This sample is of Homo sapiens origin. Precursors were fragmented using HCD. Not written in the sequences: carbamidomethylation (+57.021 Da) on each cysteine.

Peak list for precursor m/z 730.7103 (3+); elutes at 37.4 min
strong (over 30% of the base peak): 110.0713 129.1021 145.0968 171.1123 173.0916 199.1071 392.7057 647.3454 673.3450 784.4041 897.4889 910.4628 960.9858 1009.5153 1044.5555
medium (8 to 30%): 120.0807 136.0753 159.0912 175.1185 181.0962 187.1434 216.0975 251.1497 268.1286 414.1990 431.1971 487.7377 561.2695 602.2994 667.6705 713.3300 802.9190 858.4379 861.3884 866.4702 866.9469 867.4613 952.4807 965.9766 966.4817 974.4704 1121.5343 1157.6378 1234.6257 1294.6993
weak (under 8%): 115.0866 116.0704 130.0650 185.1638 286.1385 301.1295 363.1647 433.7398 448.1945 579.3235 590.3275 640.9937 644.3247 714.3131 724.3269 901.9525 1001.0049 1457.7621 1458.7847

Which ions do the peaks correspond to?
immonium H	110.07
immonium F	120.08
immonium Y	136.08
a2	145.10
internal-PT-CO	171.11
b2	173.09
y1	175.12
internal-PT-H2O	181.10
internal-PT	199.11
internal-SQ	216.10
internal-HL	251.15
internal-PTS-H2O	268.13
internal-PTS	286.14
internal-YH	301.13
internal-SQF	363.16
y7++	392.71
internal-PTSQ	414.20
internal-FYH	448.19
internal-PTSQF	561.27
y10++	579.32
y5	590.33
y16+++	640.99
y6	647.35
y17+++	673.35
internal-PTSQFY	724.33
y7	784.40
y13++	802.92
y14-NH3++	858.44
y14++	866.95
y8	897.49
y15-NH3++	901.95
y15++	910.46
y16-NH3++	952.48
y16++	960.99
y17-NH3++	1001.00
y17++	1009.52
y9	1044.56
y10	1157.64
y11	1294.70
y12	1457.76

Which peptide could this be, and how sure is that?
TAPTSQFYHLFLHGNSLTR [secure, 99%]